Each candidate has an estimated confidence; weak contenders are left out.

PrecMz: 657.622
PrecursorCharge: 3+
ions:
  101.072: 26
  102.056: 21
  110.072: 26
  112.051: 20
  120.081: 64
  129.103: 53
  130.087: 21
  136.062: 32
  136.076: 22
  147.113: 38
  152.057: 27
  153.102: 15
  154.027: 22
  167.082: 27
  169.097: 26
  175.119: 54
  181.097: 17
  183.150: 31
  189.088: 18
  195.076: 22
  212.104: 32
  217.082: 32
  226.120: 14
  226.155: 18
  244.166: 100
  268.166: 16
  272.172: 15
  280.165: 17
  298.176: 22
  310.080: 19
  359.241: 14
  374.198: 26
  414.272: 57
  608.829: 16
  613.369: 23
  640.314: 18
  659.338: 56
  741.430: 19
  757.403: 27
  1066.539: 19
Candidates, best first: unknown
Precursor neutral mass: 1969.844 Da

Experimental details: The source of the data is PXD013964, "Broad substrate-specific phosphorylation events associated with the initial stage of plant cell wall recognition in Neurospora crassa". The sample was taken from Neurospora crassa. Sample conditions: strain: FGSC 2489; genotype: wild type; medium: Vogel's salts, pre-grown on 2% sucrose; treatment: D-xylose; dose: 2 mM; time: 2 minute; extract: IMAC phosphopeptide enrichment. The data come from Q Exactive.